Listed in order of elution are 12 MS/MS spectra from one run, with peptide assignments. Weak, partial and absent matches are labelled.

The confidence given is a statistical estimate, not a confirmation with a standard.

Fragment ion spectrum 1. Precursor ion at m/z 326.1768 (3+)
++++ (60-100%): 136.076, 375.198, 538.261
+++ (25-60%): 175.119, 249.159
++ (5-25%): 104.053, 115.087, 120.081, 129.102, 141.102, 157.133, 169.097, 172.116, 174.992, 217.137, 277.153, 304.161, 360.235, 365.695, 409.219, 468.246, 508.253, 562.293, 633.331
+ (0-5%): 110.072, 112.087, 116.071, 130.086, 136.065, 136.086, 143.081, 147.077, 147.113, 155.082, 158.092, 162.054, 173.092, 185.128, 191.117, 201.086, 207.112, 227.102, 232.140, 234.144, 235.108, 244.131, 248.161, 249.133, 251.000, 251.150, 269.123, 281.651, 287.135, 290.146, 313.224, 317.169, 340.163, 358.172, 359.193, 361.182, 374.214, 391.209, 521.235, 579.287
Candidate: MIPASDKGR at M+2 (0.99)
PTMs: none
Protein match: Tr-type G domain-containing protein (AXG93_1040s1360, A0A176VGF7)
Protein positions: 383-391
Order taken from the database: M1-I2, S5-D6
Peak identities: y1 175.119, y2 232.140, y3 360.235, y5 562.293, y5 2+ 281.651, y6 633.331, y6 2+ 317.169, y7 2+ 365.695, y7 3+ 244.131, y1-NH3 158.092, a2 217.137, imm(M) 104.053, imm(R-NH3) 112.087

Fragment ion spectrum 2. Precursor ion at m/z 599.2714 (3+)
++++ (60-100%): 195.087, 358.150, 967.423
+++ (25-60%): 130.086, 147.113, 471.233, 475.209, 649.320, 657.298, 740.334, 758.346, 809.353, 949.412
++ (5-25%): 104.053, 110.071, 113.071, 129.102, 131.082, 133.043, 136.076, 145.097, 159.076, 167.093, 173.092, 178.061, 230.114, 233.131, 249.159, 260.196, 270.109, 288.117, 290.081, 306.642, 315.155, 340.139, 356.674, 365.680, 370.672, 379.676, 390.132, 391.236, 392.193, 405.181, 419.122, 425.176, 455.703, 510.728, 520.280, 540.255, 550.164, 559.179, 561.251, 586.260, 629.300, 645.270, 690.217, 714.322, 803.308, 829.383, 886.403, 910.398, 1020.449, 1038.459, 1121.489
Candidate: GHYLN[+0.9840]ATAGTC[+57.0215]EEMLK (0.99)
PTMs: deamidation on N5 and carbamidomethylation on C11
Protein match: Ribulose bisphosphate carboxylase large chain (rbcL, P06292)
Protein positions: 237-252
Order taken from the database: G1-H2
Peak identities: y1 147.113, y2 260.196, y3 391.236, y4 520.280, y5 649.320, y6 809.353, y6 2+ 405.181, y7 910.398, y7 2+ 455.703, y8 967.423, y9 1038.459, b2 195.087, b3 358.150, b4 471.233, b5 586.260, b6 657.298, b7 758.346, b7 2+ 379.676, b8 829.383, b9 886.403, y1-H2O 129.102, y1-NH3 130.086, y8-H2O 949.412, y8-H2O 2+ 475.209, y9-H2O 1020.449, y9-H2O 2+ 510.728, y10-H2O 1121.489, y10-H2O 2+ 561.251, b3-H2O 340.139, b7-H2O 740.334, b7-H2O 2+ 370.672, a2 167.093, a6 629.300, internal GT-CO 131.082, internal AT-CO 145.097, internal GT 159.076, internal AT 173.092, internal TAG 230.114, internal N[+0.9840]AT-H2O 270.109, internal N[+0.9840]AT 288.117, internal C[+57.0215]E 290.081, internal EEM 390.132, internal C[+57.0215]EE 419.122, internal C[+57.0215]EEM 550.164, imm(M) 104.053, imm(H) 110.071, imm(C(cam)) 133.043, imm(Y) 136.076

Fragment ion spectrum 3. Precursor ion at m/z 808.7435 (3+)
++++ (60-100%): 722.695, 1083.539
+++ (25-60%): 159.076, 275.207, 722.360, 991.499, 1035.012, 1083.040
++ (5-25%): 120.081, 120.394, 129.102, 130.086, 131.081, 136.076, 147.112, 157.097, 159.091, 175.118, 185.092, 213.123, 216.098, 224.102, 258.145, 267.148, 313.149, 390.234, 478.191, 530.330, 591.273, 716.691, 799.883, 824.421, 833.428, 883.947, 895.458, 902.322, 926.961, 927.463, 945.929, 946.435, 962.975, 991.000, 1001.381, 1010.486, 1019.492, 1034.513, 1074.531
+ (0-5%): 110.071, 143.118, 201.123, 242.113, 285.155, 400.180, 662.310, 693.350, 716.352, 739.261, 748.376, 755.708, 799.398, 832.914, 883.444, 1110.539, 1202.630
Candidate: SAVPSGASTGIYEALELRDDDKK at M+2 (0.99)
PTMs: none
Protein match: phosphopyruvate hydratase (AXG93_2839s1230, A0A176VEL9)
Protein positions: 82-104
Order taken from the database: S1-A2, G6-A7, G10-E13, A14-D20
Peak identities: y1 147.112, y2 275.207, y3 390.234, y10 1202.630, y14 2+ 832.914, y15 2+ 883.444, y16 2+ 926.961, y18 2+ 991.000, y19 2+ 1034.513, y20 2+ 1083.040, y20 3+ 722.360, b2 159.076, b3 258.145, y1-H2O 129.102, y1-NH3 130.086, y14-NH3 2+ 824.421, y20-NH3 2+ 1074.531, a2 131.081, internal SGA 216.098, internal PSG-H2O 224.102, internal PSG 242.113, internal PSGA 313.149, internal PSGAS 400.180, imm(Y) 136.076, y20 3+ 13C 722.695, y15 2+ 13C 883.947, y16 2+ 13C 927.463, y18 2+ 13C 991.499, y19 2+ 13C 1035.012, y20 2+ 13C 1083.539

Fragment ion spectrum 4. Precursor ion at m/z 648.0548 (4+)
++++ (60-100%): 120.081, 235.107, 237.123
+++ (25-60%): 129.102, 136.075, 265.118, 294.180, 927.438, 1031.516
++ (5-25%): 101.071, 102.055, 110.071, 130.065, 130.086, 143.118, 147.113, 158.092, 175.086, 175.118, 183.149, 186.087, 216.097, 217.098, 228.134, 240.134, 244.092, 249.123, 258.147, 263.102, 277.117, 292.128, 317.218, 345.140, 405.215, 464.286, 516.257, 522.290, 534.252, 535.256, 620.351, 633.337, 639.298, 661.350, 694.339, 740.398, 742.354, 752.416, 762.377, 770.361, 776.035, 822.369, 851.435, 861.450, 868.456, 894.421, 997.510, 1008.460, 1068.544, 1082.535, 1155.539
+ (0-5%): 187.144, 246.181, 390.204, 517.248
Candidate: DFTNEKPISYTHFNAEGDVEFK at M+1 (0.98)
PTMs: none
Protein match: Endoplasmin homolog (AXG93_4324s1130, A0A176VZX9)
Protein positions: 374-395
Order taken from the database: D1-F2, N4-K6, P7-I8, S9-H12, A15-E16, G17-D18, V19-E20
Peak identities: y1 147.113, y2 294.180, y4 522.290, y6 694.339, y8 894.421, y9 1008.460, y10 1155.539, y14 2+ 822.369, y16 2+ 927.438, y19 3+ 742.354, y20 3+ 776.035, b2 263.102, y1-H2O 129.102, y1-NH3 130.086, y3-H2O 405.215, a2 235.107, internal NA-CO 158.092, internal NA 186.087, internal TN 216.097, internal YT-CO 237.123, internal EK-H2O 240.134, internal NE 244.092, internal FT 249.123, internal EK 258.147, internal YT 265.118, internal EF 277.117, internal TNE 345.140, imm(E) 102.055, imm(H) 110.071, imm(F) 120.081, imm(Y) 136.075

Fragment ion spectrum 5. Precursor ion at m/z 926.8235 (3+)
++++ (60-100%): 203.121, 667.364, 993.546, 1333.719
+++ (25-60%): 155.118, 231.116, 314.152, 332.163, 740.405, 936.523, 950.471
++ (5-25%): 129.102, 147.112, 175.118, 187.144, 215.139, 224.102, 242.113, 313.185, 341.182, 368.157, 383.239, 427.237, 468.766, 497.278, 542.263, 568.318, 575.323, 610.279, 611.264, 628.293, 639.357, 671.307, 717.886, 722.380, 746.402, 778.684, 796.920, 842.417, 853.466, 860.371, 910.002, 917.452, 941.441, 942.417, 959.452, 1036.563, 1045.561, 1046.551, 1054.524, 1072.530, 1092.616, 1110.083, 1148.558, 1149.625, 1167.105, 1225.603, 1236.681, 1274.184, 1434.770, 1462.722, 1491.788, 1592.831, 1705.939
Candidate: VMTLNEGDVILTGTPSGVGPVTAGQHVK at M+1 (0.99)
PTMs: none
Order taken from the database: V1-M2, G7-D8, P20-V21, G24-Q25, H26-V27
Peak identities: y1 147.112, y3 383.239, y5 568.318, y6 639.357, y7 740.405, y9 936.523, y9 2+ 468.766, y10 993.546, y10 2+ 497.278, y11 1092.616, y12 1149.625, y12 2+ 575.323, y13 1236.681, y14 1333.719, y14 2+ 667.364, y15 1434.770, y15 2+ 717.886, y16 1491.788, y16 2+ 746.402, y17 1592.831, y17 2+ 796.920, y18 1705.939, y18 2+ 853.466, y19 2+ 910.002, y22 2+ 1045.561, y23 2+ 1110.083, y24 2+ 1167.105, y26 2+ 1274.184, b2 231.116, b3 332.163, b8 860.371, b9 959.452, b10 1072.530, y1-H2O 129.102, y22-H2O 2+ 1036.563, b3-H2O 314.152, b4-H2O 427.237, b5-NH3 542.263, b6-NH3 671.307, b9-H2O 941.441, b9-NH3 942.417, b10-H2O 1054.524, a2 203.121, internal TL-CO 187.144, internal TL 215.139, internal PSG-H2O 224.102, internal PSG 242.113, internal PSGV 341.182

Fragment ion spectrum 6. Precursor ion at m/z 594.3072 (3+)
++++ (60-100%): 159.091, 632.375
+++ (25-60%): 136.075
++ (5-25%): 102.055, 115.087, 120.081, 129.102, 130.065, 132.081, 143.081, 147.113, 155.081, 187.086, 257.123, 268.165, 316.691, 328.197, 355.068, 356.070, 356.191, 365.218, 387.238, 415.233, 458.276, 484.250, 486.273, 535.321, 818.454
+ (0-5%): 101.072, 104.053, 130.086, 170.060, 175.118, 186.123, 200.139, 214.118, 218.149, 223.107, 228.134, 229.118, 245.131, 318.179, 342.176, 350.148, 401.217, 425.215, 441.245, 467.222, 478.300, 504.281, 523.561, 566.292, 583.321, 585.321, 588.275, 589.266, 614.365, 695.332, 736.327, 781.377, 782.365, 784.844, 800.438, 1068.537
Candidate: AANVQVESYWPGLFAK at M+1 (0.99)
PTMs: none
Order taken from the database: S8-Y9
Peak identities: y1 147.113, y2 218.149, y3 365.218, y4 478.300, y5 535.321, y5 2+ 268.165, y6 632.375, y6 2+ 316.691, y7 818.454, y9 1068.537, b2 143.081, b3 257.123, b4 356.191, b5 484.250, b6 583.321, y1-H2O 129.102, y1-NH3 130.086, y2-H2O 200.139, y7-NH3 2+ 401.217, b5-NH3 467.222, b6-NH3 566.292, b7-NH3 695.332, b8-H2O 781.377, b8-NH3 782.365, a2 115.087, a4 328.197, internal PG 155.081, internal NV-CO 186.123, internal NV 214.118, internal VQ 228.134, internal VE 229.118, internal GLF 318.179, internal NVQ 342.176, internal YW 350.148, internal PGLF 415.233, internal NVQV 441.245, internal PGLFA 486.273, imm(Q) 101.072, imm(E) 102.055, imm(F) 120.081, imm(Y) 136.075, imm(W) 159.091

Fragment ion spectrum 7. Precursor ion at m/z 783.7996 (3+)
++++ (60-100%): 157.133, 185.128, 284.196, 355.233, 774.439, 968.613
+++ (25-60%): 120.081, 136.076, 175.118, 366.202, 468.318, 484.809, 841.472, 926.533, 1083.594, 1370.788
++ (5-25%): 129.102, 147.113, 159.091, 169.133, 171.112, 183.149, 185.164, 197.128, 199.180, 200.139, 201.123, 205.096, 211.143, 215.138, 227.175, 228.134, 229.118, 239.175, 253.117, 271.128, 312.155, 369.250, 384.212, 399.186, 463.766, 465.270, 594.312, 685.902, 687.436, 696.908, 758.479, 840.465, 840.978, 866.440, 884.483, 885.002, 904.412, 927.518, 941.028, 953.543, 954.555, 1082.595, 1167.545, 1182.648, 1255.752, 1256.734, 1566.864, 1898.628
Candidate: AIVAIISNPVN[+0.9840]STVPIAAEVLKK at M+1 (0.90)
PTMs: deamidation on N11
Protein match: Malate dehydrogenase (AXG93_3384s1160, A0A176WH29)
Protein positions: 149-171
Order taken from the database: A1-I2, I6-S7, N8-V10, S12-V14, P15-I16, A18-K22
Peak identities: y1 147.113, y6 687.436, y7 758.479, y9 968.613, y9 2+ 484.809, y12 1255.752, y13 1370.788, y13 2+ 685.902, y16 2+ 840.978, y18 2+ 941.028, b2 185.128, b3 284.196, b4 355.233, b5 468.318, y1-H2O 129.102, a2 157.133, internal PV-CO 169.133, internal VA 171.112, internal PI-CO 183.149, internal PV 197.128, internal II-CO 199.180, internal IS 201.123, internal PI 211.143, internal II 227.175, internal EV 229.118, internal PVN[+0.9840] 312.155, internal PVN[+0.9840]S 399.186, y16 2+ 13C 841.472

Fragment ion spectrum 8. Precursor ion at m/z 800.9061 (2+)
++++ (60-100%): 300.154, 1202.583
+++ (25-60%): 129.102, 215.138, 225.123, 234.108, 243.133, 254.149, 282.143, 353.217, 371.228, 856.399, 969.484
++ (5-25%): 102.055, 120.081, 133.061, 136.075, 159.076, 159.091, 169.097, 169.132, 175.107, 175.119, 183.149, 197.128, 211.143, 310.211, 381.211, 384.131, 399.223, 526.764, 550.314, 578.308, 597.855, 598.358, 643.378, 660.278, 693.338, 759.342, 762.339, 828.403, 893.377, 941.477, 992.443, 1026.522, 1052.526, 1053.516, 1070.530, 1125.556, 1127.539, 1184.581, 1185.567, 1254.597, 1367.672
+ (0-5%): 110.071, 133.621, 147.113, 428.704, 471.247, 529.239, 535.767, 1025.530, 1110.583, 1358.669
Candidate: ELGVPIVMHDYLTGG (0.99)
PTMs: none
Protein match: Ribulose bisphosphate carboxylase large chain (rbcL, P06292)
Protein positions: 259-273
Peptide ends: one end was not made by the enzyme
Order taken from the database: E1-L2, P5-I6, H9-L12
Peak identities: y2 133.061, y3 234.108, y7 762.339, y8 893.377, y9 992.443, y11 1202.583, y13 1358.669, b2 243.133, b3 300.154, b4 399.223, y11-H2O 1184.581, b2-H2O 225.123, b3-H2O 282.143, b4-H2O 381.211, a1 102.055, a2 215.138, a4 371.228, internal TG 159.076, internal VP-CO 169.132, internal PI-CO 183.149, internal VP 197.128, internal PI 211.143, internal GVP 254.149, internal VPI 310.211, internal MHD 384.131, internal HDYL 529.239, internal PIVMH 578.308, internal PIVMHD 693.338, imm(H) 110.071, imm(Y) 136.075

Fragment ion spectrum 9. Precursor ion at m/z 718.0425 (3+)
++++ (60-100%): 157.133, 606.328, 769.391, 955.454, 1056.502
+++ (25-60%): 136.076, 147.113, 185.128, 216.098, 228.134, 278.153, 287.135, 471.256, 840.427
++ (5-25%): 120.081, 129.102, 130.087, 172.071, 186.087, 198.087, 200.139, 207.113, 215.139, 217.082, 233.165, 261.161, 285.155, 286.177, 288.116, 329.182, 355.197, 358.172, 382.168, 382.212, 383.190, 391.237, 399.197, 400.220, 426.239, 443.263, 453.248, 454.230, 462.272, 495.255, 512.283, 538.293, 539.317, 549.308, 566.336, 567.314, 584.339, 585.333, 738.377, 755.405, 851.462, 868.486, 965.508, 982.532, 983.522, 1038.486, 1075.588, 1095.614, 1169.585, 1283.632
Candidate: ALTNAIGNLNLTDAYGSALMK at M+1 (0.99)
PTMs: none
Protein match: Alpha-1,4 glucan phosphorylase (AXG93_1335s1250, A0A176W7D3)
Protein positions: 105-125
Order taken from the database: A1-L2, G7-N8
Peak identities: y1 147.113, y2 278.153, y3 391.237, y4 462.272, y5 549.308, y6 606.328, y7 769.391, y8 840.427, y9 955.454, y10 1056.502, y11 1169.585, y12 1283.632, b2 185.128, b3 286.177, b4 400.220, b5 471.256, b6 584.339, b8 755.405, b9 868.486, b10 982.532, b11 1095.614, y1-H2O 129.102, y1-NH3 130.087, y10-H2O 1038.486, b4-H2O 382.212, b4-NH3 383.190, b5-H2O 453.248, b5-NH3 454.230, b6-NH3 567.314, b8-NH3 738.377, b9-NH3 851.462, b10-NH3 965.508, a2 157.133, a5 443.263, internal GN 172.071, internal NA 186.087, internal TN-H2O 198.087, internal NL-CO 200.139, internal LT 215.139, internal TN 216.098, internal TD 217.082, internal NL 228.134, internal IGN 285.155, internal TNA 287.135, internal LTN 329.182, internal GNLN 399.197, imm(Y) 136.076

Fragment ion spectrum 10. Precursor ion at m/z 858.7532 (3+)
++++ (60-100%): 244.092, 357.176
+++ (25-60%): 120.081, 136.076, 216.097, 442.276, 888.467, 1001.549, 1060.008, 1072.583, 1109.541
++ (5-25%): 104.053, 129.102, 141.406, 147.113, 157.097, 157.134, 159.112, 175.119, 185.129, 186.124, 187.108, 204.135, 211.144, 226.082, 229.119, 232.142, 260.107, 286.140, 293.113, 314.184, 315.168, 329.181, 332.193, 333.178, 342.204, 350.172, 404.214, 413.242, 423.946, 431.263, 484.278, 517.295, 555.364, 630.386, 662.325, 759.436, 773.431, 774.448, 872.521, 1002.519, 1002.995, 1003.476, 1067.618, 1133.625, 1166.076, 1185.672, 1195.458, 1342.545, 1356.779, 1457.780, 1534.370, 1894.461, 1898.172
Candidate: NEIVDTNGAGDSFVGGFLSQLVQGK with a sodium ion in place of a proton (+21.982 Da) (unlocalised) (0.40)
Peak identities: y1 147.113, y2 204.135, y3 332.193, y4 431.263, y7 759.436, y8 872.521, y11 1133.625, y21 2+ 1060.008, y22 2+ 1109.541, y23 2+ 1166.076, b2 244.092, b3 357.176, b13 1342.545, y1-H2O 129.102, y2-H2O 186.124, y2-NH3 187.108, y3-H2O 314.184, y3-NH3 315.168, b2-H2O 226.082, a2 216.097, a3 329.181, internal VG 157.097, internal EIV 342.204, imm(F) 120.081

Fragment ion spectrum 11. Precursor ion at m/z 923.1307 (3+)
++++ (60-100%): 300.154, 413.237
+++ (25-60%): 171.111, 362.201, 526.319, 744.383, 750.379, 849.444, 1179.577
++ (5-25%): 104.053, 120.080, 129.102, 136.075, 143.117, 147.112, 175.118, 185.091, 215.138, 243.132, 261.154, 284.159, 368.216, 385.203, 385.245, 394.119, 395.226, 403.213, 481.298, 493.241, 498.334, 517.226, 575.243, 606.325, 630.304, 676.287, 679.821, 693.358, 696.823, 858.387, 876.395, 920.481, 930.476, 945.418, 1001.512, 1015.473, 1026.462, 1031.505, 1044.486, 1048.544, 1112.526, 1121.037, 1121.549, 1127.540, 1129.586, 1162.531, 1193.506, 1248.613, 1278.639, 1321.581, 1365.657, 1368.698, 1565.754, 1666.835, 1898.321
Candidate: GLELIPSEN[+0.9840]FTSLSVMQAVGSIMTNK (0.70); GLELIPSENFTSLSVMQAVGSIMTNK at M+1 (0.20)
Protein match: Serine hydroxymethyltransferase (AXG93_3384s1220, A0A176WEH5)
Protein positions: 83-108
Peak identities (top candidate): y1 147.112, y2 261.154, y3 362.201, y4 493.241, y5 606.325, y6 693.358, y7 750.379, y8 849.444, y9 920.481, y10 1048.544, y11 1179.577, y12 1278.639, y16 1666.835, b2 171.111, b3 300.154, b4 413.237, b5 526.319, y1-H2O 129.102, y10-NH3 1031.505, y21-H2O 2+ 1112.526, b4-H2O 395.226, a2 143.117, a4 385.245, internal PS 185.091, internal LE-CO 215.138, internal LE 243.132, imm(M) 104.053, imm(F) 120.080

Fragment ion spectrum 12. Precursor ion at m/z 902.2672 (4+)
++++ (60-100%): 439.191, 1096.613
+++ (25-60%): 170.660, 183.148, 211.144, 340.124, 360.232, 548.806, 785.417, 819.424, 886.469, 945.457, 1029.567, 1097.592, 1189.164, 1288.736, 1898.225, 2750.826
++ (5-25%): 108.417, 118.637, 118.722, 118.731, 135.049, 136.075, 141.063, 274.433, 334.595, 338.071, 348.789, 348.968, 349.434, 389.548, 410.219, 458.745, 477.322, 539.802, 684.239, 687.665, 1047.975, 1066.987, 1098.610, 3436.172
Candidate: DSHVPVLAPLPIGFAVFLVHLATIPITGTGINPAR at M+2 (0.60)
Peak identities: y8 785.417, y9 886.469, y11 1096.613, y11 2+ 548.806, b3 340.124, b4 439.191, b8 819.424, b8 2+ 410.219, b9 2+ 458.745, b10 1029.567, y11-H2O 2+ 539.802, b23-H2O 2+ 1189.164, internal PL-CO 183.148, internal PL 211.144

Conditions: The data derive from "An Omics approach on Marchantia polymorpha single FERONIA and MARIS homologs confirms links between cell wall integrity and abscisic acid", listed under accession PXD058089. This sample is of Marchantia polymorpha origin. Conditions of this sample: run type: fraction series; material: thallus with rhizoids; pooled conditions: Tak-1, Tak-2, Mpfer-1, Mpmri-1; extract: strong cation exchange fractionation; fraction: SCX fraction 7. The protease used was trypsin. The mass spectrometer used was Q Exactive Plus, with HCD as the fragmentation method.